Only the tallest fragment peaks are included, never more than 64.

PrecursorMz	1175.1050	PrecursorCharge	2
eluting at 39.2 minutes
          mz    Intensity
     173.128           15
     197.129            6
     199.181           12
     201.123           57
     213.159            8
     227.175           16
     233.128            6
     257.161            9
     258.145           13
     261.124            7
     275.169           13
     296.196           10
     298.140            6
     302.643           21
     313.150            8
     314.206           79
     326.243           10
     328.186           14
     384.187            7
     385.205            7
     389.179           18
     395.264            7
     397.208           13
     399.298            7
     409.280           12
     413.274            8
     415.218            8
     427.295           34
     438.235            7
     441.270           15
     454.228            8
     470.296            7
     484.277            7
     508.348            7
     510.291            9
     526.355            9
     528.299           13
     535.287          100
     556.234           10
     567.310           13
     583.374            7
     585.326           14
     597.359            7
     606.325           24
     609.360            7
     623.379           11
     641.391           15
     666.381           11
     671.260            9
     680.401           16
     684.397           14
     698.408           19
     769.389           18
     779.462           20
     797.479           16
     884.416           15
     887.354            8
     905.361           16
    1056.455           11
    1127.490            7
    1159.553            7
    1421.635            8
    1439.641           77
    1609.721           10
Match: TVIIVDVGIPSQAGDDYAPYQK
Reliability: very high
Mods: none; Chemical formula: C106H165N25O35; Mass error: +2.3 ppm; Matched intensity: 74%; Bonds covered: 16 of 21; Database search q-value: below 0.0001; From protein: Lysosomal alpha glucosidase (EmuJ_000141000, A0A077RD32); Precursor neutral mass: 2348.195 Da; Residues the ladder does not order: T1-V2, P10-Q12, G14-D15, Q21-K22
Ions assigned:
y2 275.169
y3 438.235
y4 535.287
y5 606.325
y6 769.389
y7 884.416
y9 1056.455
y10 1127.490
y13 1439.641
y15 1609.721
b2 201.123
b3 314.206
b4 427.295
b5 526.355
b6 641.391
b8 797.479
y2-H2O 257.161
y2-NH3 258.145
y13-H2O 1421.635
b3-H2O 296.196
b4-H2O 409.280
b5-H2O 508.348
b6-H2O 623.379
b8-H2O 779.462
a2 173.128
a4 399.298
internal-II-CO 199.181
internal-VI 213.159
internal-II 227.175
internal-PY-CO 233.128
internal-PY 261.124
internal-PSQ 313.150
internal-VII 326.243
internal-IVD 328.186
internal-PSQA 384.187
internal-DVGI 385.205
internal-PYQ 389.179
internal-IIVD 441.270
internal-PSQAGD 556.234

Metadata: The sample was taken from Echinococcus multilocularis. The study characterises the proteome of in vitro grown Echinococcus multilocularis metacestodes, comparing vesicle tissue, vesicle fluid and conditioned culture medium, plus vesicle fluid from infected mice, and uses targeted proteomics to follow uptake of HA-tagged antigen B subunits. Experimental condition: material: metacestode vesicle tissue; method: nanoLC C18, Q Exactive, data-dependent label-free. Enzyme used for proteolysis: trypsin. Ion dissociation was performed by HCD.